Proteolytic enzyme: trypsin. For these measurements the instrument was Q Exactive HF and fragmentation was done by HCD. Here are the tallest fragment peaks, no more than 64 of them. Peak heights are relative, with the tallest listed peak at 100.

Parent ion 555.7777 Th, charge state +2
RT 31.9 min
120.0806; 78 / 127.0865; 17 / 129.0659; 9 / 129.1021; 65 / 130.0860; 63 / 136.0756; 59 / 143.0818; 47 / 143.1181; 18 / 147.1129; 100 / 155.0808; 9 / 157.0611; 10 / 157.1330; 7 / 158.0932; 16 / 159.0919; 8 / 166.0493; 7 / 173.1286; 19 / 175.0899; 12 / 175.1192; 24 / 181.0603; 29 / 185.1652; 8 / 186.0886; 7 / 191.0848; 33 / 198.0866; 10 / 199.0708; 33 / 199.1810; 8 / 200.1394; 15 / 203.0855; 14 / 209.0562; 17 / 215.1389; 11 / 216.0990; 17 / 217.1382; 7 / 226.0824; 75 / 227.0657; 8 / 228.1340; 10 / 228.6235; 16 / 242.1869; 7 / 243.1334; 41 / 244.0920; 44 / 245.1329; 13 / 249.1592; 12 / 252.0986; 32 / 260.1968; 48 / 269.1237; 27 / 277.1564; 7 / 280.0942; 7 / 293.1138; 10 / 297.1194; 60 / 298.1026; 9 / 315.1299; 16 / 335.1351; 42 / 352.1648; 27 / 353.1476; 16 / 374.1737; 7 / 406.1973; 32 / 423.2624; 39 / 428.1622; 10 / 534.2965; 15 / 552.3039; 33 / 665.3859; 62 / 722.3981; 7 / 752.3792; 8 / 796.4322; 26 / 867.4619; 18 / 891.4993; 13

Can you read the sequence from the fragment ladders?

Precursor m/z 555.7777 at 2+ works out to 1109.541 Da neutral mass.

y ions read from the C-terminal end; the starting point is water plus a proton (19.018):
y1 147.1129: +128.0951 = K
y2 260.1968: +113.0839 = L/I
y3 423.2624: +163.0656 = Y
y4 552.3039: +129.0415 = E
y5 665.3859: +113.0820 = L/I
y6 796.4322: +131.0463 = M
y7 867.4619: +71.0297 = A
The whole peptide (MH+) lies 243.09 above the last y ion, matching maybe D + Q, or E + N, or G + W; order not shown

We read the b series from the N-terminus, starting from a proton (1.007):
b2 244.0920: +243.0847 = maybe D + Q, or E + N, or G + W; order not shown
b3 315.1299: +71.0379 = A

The steps fix <gap 243.0847>AMLEYLK, where a mass stands for residues that they leave open. I and L are not distinguished.

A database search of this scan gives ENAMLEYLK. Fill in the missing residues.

Gap 243.0847 -> EN (243.086)
Total: 1109.543 Da calculated, 1109.541 Da from the precursor.

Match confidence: 99%
Labelled peaks:
| m/z | ion |
|---|---|
| 129.1021 | y(1)-H2O |
| 130.0860 | y(1)-NH3 |
| 136.0756 | imm Y |
| 147.1129 | y(1) |
| 158.0932 | internal NA-CO |
| 175.0899 | internal AM-CO |
| 186.0886 | internal NA |
| 203.0855 | internal AM |
| 215.1389 | internal LE-CO |
| 216.0990 | a(2) |
| 217.1382 | internal ML-CO |
| 226.0824 | b(2)-H2O |
| 227.0657 | b(2)-NH3 |
| 242.1869 | y(2)-H2O |
| 243.1334 | internal LE |
| 244.0920 | b(2) |
| 245.1329 | internal ML |
| 249.1592 | internal YL-CO |
| 260.1968 | y(2) |
| 277.1564 | internal YL |
| 293.1138 | internal EY |
| 297.1194 | b(3)-H2O |
| 298.1026 | b(3)-NH3 |
| 315.1299 | b(3) |
| 374.1737 | internal MLE |
| 406.1973 | internal LEY |
| 423.2624 | y(3) |
| 428.1622 | b(4)-H2O |
| 534.2965 | y(4)-H2O |
| 552.3039 | y(4) |
| 665.3859 | y(5) |
| 796.4322 | y(6) |
| 867.4619 | y(7) |